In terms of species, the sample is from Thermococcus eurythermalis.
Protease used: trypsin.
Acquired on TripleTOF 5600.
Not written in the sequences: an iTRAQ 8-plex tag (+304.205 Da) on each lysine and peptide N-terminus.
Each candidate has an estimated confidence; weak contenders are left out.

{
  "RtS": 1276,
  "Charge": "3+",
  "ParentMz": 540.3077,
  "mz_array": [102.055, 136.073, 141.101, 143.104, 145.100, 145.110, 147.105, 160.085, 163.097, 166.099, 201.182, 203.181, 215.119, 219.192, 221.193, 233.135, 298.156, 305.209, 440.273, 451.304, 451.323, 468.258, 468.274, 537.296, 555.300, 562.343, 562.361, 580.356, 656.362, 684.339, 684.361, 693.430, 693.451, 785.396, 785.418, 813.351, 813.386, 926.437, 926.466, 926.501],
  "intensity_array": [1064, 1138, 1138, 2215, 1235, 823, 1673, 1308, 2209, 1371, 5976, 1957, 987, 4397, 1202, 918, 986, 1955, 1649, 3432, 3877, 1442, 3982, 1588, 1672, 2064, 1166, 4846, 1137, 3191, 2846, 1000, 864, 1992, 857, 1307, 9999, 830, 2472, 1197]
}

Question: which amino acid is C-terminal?
Lysine, i.e. K.

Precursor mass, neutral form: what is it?
The value is 1617.901 Da, the product of (m/z − 1.00728) and 3.

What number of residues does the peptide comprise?
A total of 8 residues.

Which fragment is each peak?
{"102.055": "imm. E", "136.073": "imm. Y", "305.209": "whole tag", "440.273": "a1", "451.323": "y1", "468.274": "b1", "537.296": "b2-H2O", "555.300": "b2", "562.343": "y2-H2O", "580.356": "y2", "656.362": "a3", "684.361": "b3", "693.451": "y3", "785.396": "a4", "813.386": "b4", "926.466": "b5"}

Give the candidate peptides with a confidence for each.
YSEELIEK - very strong

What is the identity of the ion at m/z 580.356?
That's y2 at m/z 580.356, in other words the last 2 residues (EK), charge 1+.